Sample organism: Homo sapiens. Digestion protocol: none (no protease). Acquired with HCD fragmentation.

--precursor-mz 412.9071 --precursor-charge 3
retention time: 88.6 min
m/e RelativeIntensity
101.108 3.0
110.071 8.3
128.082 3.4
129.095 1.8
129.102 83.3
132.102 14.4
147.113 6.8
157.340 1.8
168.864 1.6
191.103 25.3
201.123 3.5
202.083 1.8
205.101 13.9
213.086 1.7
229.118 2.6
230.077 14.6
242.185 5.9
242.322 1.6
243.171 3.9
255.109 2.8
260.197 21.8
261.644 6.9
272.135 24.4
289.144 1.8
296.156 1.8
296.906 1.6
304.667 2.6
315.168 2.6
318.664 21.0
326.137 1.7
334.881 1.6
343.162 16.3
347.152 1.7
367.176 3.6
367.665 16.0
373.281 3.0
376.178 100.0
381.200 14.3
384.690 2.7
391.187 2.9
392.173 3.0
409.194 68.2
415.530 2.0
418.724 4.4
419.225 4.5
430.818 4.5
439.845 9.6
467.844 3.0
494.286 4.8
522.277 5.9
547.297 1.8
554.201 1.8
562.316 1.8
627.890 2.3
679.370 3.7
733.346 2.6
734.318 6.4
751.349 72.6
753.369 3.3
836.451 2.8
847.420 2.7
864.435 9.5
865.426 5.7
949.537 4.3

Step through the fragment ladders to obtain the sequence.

A precursor at m/z 412.9071 with charge 3+ means a neutral mass of 1235.699 Da.

y ions, from the C-terminus, starting at water plus a proton (19.018):
y1 132.102: +113.084 = L/I
y2 260.197: +128.095 = K
y3 373.281: +113.084 = L/I
Interval from the last y ion to the full peptide (MH+): 863.43 = a gap, left open

b-ion ladder, read starting at the N-terminus, from a single proton (1.007):
b2 272.135: +271.128 = possibly D + R (order not shown)
b3 409.194: +137.059 = H
b4 522.277: +113.083 = L/I
b6 751.349: +229.072 = possibly D + N (order not shown)
b7 864.435: +113.086 = L/I
From the last b ion to the whole peptide (MH+ - H2O): 354.26 = a gap, left open

Combined: <271.128>HL<229.072>LLKL. These steps give only the mass of each gap. Any L could be I.

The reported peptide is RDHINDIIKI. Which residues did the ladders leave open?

The gap of 271.128 is RD, calculated 271.128.
The gap of 229.072 is ND, calculated 229.070.
The peptide's calculated mass is 1235.699 Da.

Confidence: near certain
Fragment ions: 101.11: imm(K), 110.07: imm(H), 132.10: y1, 201.12: int(DI-CO), 202.08: int(ND-CO), 205.10: b3²⁺, 229.12: int(DI), 230.08: int(ND), 242.19: y2-H2O, 243.17: y2-NH3, 255.11: b2-NH3, 260.20: y2, 261.64: b4²⁺, 272.14: b2, 318.66: b5²⁺, 343.16: int(IND), 367.18: b6-H2O²⁺, 367.67: b6-NH3²⁺, 373.28: y3, 376.18: b6²⁺, 381.20: a3, 391.19: b3-H2O, 409.19: b3, 494.29: a4, 522.28: b4, 734.32: b6-NH3, 751.35: b6, 864.44: b7